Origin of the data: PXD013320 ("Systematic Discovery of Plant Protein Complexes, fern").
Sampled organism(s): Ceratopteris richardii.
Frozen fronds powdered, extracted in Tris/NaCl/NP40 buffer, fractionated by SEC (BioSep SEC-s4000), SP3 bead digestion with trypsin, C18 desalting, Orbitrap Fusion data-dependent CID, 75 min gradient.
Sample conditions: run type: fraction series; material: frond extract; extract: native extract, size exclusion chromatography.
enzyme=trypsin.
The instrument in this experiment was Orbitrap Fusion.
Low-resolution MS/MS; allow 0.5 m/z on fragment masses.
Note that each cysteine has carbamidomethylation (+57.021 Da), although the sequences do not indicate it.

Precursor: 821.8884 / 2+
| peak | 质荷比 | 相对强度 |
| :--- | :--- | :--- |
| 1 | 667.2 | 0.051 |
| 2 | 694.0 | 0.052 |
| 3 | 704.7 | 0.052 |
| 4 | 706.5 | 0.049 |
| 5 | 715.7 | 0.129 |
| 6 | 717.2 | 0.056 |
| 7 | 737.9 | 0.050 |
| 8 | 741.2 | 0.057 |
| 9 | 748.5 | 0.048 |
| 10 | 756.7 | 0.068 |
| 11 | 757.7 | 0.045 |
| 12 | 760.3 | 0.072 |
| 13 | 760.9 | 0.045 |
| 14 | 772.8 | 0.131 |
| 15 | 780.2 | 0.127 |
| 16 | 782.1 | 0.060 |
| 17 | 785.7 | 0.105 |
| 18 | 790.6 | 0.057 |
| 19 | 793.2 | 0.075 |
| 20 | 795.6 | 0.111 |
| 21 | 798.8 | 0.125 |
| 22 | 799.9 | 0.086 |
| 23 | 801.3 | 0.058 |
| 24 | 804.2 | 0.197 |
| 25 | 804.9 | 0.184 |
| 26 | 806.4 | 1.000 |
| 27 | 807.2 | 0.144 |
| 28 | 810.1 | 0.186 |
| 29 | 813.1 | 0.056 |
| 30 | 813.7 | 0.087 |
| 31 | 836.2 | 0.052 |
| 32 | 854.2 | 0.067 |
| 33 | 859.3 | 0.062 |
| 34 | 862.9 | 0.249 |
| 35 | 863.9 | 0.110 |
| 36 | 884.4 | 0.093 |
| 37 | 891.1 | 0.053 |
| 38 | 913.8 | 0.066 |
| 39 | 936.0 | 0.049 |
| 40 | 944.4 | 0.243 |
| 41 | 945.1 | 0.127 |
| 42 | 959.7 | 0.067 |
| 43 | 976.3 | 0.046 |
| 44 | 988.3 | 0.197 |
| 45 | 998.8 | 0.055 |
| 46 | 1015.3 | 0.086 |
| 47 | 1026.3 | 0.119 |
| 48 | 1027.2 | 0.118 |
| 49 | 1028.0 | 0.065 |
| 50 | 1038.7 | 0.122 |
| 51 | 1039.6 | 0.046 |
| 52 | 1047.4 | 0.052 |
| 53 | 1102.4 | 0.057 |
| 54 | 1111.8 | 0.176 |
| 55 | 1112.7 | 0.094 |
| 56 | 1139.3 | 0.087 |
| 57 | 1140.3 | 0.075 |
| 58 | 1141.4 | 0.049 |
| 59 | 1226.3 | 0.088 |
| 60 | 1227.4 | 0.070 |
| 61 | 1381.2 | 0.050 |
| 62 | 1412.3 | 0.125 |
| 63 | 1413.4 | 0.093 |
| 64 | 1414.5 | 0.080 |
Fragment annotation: y5 (667.2); y8 +DLM (1026.3); y9 +L (1139.3); y10 +S (1226.3); y12 +GE (1412.3); b9 (976.3); y6-H2O (780.2); y9 M+1 (1140.3); y10 M+1 (1227.4); y12 M+1 (1413.4)
Call: VMGESLDLMEYIDK (0.90)
PTMs: none | Molecular formula: C71H115N15O25S2 | Explained intensity: 13% | Bond coverage: 5 of 13 | Residues the ladder does not order: V1-M2, G3-E4, D7-M9, E10-K14